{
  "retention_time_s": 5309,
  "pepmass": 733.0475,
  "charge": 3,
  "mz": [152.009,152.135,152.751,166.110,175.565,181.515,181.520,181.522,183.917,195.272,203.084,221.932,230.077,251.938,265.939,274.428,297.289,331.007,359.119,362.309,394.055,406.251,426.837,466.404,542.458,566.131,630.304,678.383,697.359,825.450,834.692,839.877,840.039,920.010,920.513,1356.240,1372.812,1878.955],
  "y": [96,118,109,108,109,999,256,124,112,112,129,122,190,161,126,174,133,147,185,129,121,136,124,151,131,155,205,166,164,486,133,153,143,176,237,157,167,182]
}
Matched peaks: 825.450 is y7; 920.513 is y15^2+ 13C; 630.304 is b10^2+; 230.077 is b2; 359.119 is b3; 920.010 is y15^2+; 678.383 is y6
Peptide matches: {"DNEFLQRENLLFEAFLAK": "strong, 90%"}
Modifications: none
Chemical formula: C101H153N25O30
Calculated mass: 2196.1215 Da
Mass error: -0.4 ppm
Cleavages seen: 5 of 17
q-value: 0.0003
Protein match: Cilia- and flagella-associated protein 263 (CHLRE_17g717150v5, A0A2K3CQ22)
Location: 31-48
Taxon: Chlamydomonas reinhardtii
Precursor neutral mass: 2196.121 Da

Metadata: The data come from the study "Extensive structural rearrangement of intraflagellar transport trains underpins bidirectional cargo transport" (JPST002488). In terms of species, the sample is from Chlamydomonas reinhardtii. Sample conditions: strain: CC-4422 (dhc1b-3, mt+); genotype: dhc1b-3 temperature-sensitive dynein-2 heavy chain mutant; material: cilia; treatment: 34 °C for 10 hours, in situ DSSO cross-linking; medium: Tris-acetate-phosphate (TAP); extract: DSSO cross-linked peptides, size exclusion chromatography fraction; fraction: SEC C4. Digestion protease: trypsin. Acquisition was done on Orbitrap Eclipse.